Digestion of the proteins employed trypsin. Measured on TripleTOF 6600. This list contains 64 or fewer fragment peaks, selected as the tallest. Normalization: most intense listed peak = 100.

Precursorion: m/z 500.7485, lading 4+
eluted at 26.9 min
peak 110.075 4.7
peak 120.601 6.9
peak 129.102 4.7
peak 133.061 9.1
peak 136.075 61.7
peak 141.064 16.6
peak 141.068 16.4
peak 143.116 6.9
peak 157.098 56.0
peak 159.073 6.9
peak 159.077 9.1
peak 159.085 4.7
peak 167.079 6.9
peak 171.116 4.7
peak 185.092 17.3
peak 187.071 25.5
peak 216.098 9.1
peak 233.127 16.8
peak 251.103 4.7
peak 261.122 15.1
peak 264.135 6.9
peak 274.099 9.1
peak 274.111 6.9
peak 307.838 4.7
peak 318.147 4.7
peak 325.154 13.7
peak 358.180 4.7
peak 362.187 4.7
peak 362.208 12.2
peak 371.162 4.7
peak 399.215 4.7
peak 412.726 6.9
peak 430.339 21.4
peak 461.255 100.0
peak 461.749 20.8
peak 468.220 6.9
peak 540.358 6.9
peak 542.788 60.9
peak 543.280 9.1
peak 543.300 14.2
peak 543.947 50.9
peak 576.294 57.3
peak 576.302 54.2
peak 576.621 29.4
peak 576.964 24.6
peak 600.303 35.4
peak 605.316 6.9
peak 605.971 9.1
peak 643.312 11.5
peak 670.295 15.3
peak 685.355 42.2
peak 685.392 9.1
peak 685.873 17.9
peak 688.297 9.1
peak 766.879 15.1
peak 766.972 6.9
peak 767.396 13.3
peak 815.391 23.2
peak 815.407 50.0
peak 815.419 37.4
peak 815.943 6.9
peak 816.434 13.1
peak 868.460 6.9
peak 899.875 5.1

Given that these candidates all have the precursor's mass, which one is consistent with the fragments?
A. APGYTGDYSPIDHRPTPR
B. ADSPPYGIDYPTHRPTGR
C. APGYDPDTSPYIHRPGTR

The answer is B. Tally of matched b and y ions: 0 for A, 18 for B and 1 for C.

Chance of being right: 0.99
Peak assignments: 362.21 y_6++, 412.73 y_7++ +T, 461.26 y_8++ +P, 307.84 y_8+++, 542.79 y_9++ +Y, 362.19 y_9+++, 600.30 y_10++ +D, 685.36 y_12++ +GI, 766.88 y_13++ +Y, 815.41 y_14++ +P, 543.95 y_14+++, 576.29 y_15+++ +P, 605.32 y_16+++ +S, 187.07 b_2 +AD, 274.10 b_3 +S, 371.16 b_4 +P, 468.22 b_5 +P, 688.30 b_7 +YG, 670.30 b_7-H2O, 159.08 a_2, 143.12 GI-CO internal, 157.10 SP-CO internal, 167.08 SP-H2O internal, 171.12 GI internal, 185.09 SP internal, 233.13 PY-CO internal, 261.12 PY internal, 318.15 PYG internal, 358.18 PPY internal, 643.31 PPYGID internal, 136.08 imm. Y, 461.75 y_8++ 13C, 543.30 y_9++ 13C, 576.62 y_15+++ 13C, 576.96 y_15+++ 13C2